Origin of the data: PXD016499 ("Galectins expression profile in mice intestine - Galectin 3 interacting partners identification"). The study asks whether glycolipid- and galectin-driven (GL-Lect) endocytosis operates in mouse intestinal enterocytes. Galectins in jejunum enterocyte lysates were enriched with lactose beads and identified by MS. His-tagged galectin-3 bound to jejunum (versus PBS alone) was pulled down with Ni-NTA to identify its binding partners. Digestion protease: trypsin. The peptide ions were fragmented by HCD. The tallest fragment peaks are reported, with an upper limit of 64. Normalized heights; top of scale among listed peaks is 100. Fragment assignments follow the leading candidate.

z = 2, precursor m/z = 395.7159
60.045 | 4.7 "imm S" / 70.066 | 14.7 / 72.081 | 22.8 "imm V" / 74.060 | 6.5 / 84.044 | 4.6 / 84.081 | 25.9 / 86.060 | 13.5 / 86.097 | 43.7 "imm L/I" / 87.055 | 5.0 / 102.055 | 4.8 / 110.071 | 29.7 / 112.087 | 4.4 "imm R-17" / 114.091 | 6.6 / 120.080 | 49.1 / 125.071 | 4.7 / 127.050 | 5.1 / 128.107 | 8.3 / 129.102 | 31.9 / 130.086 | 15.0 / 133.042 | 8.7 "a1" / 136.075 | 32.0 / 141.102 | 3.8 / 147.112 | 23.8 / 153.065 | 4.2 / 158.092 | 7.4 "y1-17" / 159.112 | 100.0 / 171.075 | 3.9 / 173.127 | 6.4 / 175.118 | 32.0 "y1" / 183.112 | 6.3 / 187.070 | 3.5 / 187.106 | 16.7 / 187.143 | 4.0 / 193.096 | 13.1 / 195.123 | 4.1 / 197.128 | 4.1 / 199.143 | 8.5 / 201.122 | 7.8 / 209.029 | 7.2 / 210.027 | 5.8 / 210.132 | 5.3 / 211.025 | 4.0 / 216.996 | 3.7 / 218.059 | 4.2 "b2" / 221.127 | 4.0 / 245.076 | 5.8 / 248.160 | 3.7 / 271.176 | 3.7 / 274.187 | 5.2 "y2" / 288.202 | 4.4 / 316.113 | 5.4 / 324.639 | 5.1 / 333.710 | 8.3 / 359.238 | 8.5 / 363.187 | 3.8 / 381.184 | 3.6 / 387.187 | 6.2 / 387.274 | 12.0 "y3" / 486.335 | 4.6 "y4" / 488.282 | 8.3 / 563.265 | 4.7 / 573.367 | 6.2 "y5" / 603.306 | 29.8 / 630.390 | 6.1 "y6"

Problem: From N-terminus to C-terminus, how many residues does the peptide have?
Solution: The peptide has 7 residues.

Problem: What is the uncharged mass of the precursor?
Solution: With 1.00728 as the proton mass, (m/z − 1.00728) × 2 = 789.417 Da.

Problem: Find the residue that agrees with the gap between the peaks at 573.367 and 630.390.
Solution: A gap of 57.023 fits glycine (G), residue mass 57.021.

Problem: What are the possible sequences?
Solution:
1. C(+57.02)GSVLVR - 0.99

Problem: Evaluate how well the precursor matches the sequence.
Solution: The theoretical value, m/z 395.7156, yields a relative error of +0.7 ppm.

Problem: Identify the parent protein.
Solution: Small ribosomal subunit protein uS5 (Rps2, P25444), residues 188 to 194; number of other genes with the same peptide: 1.